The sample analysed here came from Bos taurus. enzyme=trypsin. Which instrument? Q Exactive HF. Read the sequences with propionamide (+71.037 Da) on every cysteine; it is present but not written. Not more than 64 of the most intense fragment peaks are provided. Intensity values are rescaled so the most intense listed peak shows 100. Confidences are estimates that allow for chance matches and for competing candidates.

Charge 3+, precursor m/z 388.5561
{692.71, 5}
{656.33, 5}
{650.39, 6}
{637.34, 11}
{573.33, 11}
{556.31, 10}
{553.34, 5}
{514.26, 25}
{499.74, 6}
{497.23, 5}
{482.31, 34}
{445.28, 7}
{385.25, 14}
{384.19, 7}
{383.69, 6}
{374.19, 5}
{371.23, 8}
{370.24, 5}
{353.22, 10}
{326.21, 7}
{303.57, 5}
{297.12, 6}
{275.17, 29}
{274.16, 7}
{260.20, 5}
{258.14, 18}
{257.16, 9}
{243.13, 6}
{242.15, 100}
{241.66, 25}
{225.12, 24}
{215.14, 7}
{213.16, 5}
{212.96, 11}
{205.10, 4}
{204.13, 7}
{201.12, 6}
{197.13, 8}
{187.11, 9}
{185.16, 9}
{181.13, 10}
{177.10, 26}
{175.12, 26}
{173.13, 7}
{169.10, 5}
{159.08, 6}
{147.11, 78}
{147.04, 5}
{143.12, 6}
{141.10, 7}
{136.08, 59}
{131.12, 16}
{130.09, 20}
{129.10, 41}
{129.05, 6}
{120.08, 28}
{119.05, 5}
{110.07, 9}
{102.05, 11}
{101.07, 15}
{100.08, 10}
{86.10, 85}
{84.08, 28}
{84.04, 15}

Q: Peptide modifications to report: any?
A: Nope.

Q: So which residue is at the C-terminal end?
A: It is arginine (R).

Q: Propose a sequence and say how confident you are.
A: KEGQAPAPPIR (confidence 0.99)

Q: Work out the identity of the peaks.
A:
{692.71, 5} [n/a]
{656.33, 5} [n/a]
{650.39, 6} [y6]
{637.34, 11} [n/a]
{573.33, 11} [n/a]
{556.31, 10} [n/a]
{553.34, 5} [y5]
{514.26, 25} [b5]
{499.74, 6} [n/a]
{497.23, 5} [b5-17]
{482.31, 34} [y4]
{445.28, 7} [n/a]
{385.25, 14} [y3]
{384.19, 7} [n/a]
{383.69, 6} [n/a]
{374.19, 5} [n/a]
{371.23, 8} [n/a]
{370.24, 5} [n/a]
{353.22, 10} [n/a]
{326.21, 7} [n/a]
{303.57, 5} [n/a]
{297.12, 6} [n/a]
{275.17, 29} [n/a]
{274.16, 7} [n/a]
{260.20, 5} [n/a]
{258.14, 18} [b2]
{257.16, 9} [n/a]
{243.13, 6} [n/a]
{242.15, 100} [n/a]
{241.66, 25} [y4(2+)]
{225.12, 24} [n/a]
{215.14, 7} [n/a]
{213.16, 5} [n/a]
{212.96, 11} [n/a]
{205.10, 4} [n/a]
{204.13, 7} [n/a]
{201.12, 6} [n/a]
{197.13, 8} [n/a]
{187.11, 9} [n/a]
{185.16, 9} [n/a]
{181.13, 10} [n/a]
{177.10, 26} [n/a]
{175.12, 26} [y1]
{173.13, 7} [n/a]
{169.10, 5} [n/a]
{159.08, 6} [n/a]
{147.11, 78} [n/a]
{147.04, 5} [n/a]
{143.12, 6} [n/a]
{141.10, 7} [n/a]
{136.08, 59} [n/a]
{131.12, 16} [n/a]
{130.09, 20} [n/a]
{129.10, 41} [n/a]
{129.05, 6} [n/a]
{120.08, 28} [n/a]
{119.05, 5} [n/a]
{110.07, 9} [n/a]
{102.05, 11} [imm. E]
{101.07, 15} [imm. Q]
{100.08, 10} [n/a]
{86.10, 85} [imm. L/I]
{84.08, 28} [imm. K-17]
{84.04, 15} [imm. E-18]

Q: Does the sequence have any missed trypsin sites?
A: Cleavage was missed after K1, for a total of 1.

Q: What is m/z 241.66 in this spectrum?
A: m/z 241.66 is due to y4(2+), that is, the last 4 residues (PPIR), charge 2+.

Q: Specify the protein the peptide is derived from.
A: Scinderin (SCIN, Q28046), residues 501 to 511.